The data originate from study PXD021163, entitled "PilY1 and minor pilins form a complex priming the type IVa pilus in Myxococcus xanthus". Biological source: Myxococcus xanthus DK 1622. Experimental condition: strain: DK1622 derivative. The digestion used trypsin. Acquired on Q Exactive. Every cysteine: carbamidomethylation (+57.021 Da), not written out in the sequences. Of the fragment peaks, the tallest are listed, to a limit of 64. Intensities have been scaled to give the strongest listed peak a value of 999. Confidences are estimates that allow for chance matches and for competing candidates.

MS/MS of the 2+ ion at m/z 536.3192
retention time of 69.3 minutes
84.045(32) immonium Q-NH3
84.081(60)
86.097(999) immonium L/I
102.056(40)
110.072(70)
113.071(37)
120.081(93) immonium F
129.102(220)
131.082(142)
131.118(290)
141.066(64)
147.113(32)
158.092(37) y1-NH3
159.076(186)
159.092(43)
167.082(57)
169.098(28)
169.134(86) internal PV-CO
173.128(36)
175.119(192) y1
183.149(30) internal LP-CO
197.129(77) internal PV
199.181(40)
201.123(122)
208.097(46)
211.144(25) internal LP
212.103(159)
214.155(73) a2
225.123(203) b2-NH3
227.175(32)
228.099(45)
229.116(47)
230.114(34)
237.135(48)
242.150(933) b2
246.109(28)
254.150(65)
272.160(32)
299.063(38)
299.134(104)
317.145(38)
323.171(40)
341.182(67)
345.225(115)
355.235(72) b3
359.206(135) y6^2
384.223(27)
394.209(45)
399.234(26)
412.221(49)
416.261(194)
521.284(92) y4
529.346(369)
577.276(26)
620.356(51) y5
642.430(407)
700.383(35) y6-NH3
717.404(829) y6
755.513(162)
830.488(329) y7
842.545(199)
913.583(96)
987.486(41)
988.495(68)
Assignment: LQLPVFQAR, 99%
Modifications: none; Formula: C50H82N14O12; Explained intensity: 51%; Cleavages seen: 5 of 8; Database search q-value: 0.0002; Protein: Uncharacterized protein (MXAN_1120, Q1DD93); Location: 248-256; Measured neutral mass: 1070.624 Da; Residues the ladder does not order: L1-Q2, F6-A8